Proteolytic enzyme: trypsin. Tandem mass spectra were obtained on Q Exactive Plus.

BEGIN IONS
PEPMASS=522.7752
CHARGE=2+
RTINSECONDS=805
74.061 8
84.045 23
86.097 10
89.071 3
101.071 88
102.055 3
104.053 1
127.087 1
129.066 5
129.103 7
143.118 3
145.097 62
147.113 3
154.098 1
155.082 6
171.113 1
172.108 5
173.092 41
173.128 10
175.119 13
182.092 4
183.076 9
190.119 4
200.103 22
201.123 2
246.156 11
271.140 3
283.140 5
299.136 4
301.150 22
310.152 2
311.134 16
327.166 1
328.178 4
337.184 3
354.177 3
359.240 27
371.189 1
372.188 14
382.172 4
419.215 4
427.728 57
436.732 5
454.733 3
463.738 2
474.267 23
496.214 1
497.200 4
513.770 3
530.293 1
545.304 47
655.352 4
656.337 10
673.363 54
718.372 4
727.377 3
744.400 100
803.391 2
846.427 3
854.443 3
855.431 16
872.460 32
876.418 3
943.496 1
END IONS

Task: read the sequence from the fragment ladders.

The precursor ion (m/z 522.7752, charge 2+) has a neutral mass of 1043.536 Da.

Here is the y series, read from the C-terminus and starting from water plus a proton (19.018):
y1 175.119: +156.101 = R
y2 246.156: +71.037 = A
y3 359.240: +113.084 = L/I
y4 474.267: +115.027 = D
y5 545.304: +71.037 = A
y6 673.363: +128.059 = Q
y7 744.400: +71.037 = A
y8 872.460: +128.060 = Q
y9 943.496: +71.036 = A
From the last y ion to the whole peptide (MH+): 101.05 = T

We read the b series from the N-terminus, starting from a proton (1.007):
b2 173.092: +172.085 = a gap consistent with A + T
b3 301.150: +128.058 = Q
b4 372.188: +71.038 = A

Record: peptide TAQAQADLAR, matched; mass 1043.536 Da, calculated. Note that the steps do not separate L from I.

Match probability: 0.99
Peak assignments: y7 744.400, imm(Q) 101.071, a2 145.097, y8-H2O^2+ 427.728, y6 673.363, y5 545.304, b2 173.092, y8 872.460, y3 359.240, y4 474.267, imm(Q-NH3) 84.045, b3 301.150, int. AQ 200.103, y8-NH3 855.431, b4 372.188, y1 175.119, y2 246.156, y6-NH3 656.337, imm(L/I) 86.097, a1 74.061, b2-H2O 155.082, b3-H2O 283.140, int. AQ-CO 172.108, y8^2+ 436.732, y6-H2O^2+ 328.178, y6-H2O 655.352, y8-H2O 854.443, precursor-H2O^2+ 513.770, b4-H2O 354.177, y7-NH3 727.377, int. AQA 271.140, y6^2+ 337.184, y9-NH3^2+ 463.738, y9 943.496